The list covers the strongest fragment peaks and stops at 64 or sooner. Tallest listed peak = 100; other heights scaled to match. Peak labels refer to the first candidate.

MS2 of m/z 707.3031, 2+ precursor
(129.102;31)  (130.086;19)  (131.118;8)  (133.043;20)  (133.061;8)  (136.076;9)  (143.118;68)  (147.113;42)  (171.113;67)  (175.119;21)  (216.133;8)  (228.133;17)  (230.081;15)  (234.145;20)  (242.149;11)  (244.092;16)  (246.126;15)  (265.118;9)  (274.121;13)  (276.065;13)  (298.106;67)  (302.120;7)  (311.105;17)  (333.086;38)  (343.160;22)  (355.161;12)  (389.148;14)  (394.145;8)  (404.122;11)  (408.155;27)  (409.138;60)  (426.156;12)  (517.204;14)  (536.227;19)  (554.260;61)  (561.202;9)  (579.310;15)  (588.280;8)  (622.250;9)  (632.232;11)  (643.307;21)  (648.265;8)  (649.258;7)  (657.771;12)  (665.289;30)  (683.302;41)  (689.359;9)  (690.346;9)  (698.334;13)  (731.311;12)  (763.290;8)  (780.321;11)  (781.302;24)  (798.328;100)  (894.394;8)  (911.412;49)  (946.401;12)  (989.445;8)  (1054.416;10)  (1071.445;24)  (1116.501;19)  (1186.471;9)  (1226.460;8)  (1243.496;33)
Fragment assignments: 147.113 [y1]; 298.106 [y2]; 554.260 [y4]; 683.302 [y5]; 798.328 [y6]; 911.412 [y7]; 1071.445 [y8]; 536.227 [y8²⁺]; 1186.471 [y9]; 1243.496 [y10]; 622.250 [y10²⁺]; 657.771 [y11²⁺]; 171.113 [b2]; 228.133 [b3]; 343.160 [b4]; 1116.501 [b10]; 129.102 [y1-H2O]; 130.086 [y1-NH3]; 408.155 [y3-H2O]; 409.138 [y3-NH3]; 665.289 [y5-H2O]; 780.321 [y6-H2O]; 781.302 [y6-NH3]; 894.394 [y7-NH3]; 1054.416 [y8-NH3]; 1226.460 [y10-NH3]; 649.258 [y11-NH3²⁺]; 143.118 [a2]; 244.092 [int AGD]; 246.126 [int C[Carbamidomethyl]L-CO]; 274.121 [int C[Carbamidomethyl]L]; 276.065 [int DC[Carbamidomethyl]]; 333.086 [int GDC[Carbamidomethyl]]; 389.148 [int DC[Carbamidomethyl]L]; 404.122 [int AGDC[Carbamidomethyl]]; 133.043 [C(cam) immonium]
Sequence: VAGDC[Carbamidomethyl]LDEKQC[Trioxidation]K [90%]
Molecular formula: C54H92N16O24S2
Calculated mass: 1412.5912 Da
Error: +0.3 ppm
Explained intensity: 76%
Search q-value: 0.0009
Protein: Leucine-rich repeat-containing protein 59 (Lrrc59, Q922Q8)
Location: 127-138
Protein's organism: Mus musculus
Neutral mass: 1412.592 Da
Order not shown by the fragments: K9-Q10

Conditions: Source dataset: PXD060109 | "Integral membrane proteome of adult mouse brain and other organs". The origin of the sample is Mus musculus. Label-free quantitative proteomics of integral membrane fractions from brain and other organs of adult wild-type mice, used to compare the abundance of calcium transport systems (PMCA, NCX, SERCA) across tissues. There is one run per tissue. Recorded for this sample: genotype: wild type; material: lung; extract: integral membrane fraction (carbonate-extracted); time: adult. The enzyme used for digestion was trypsin.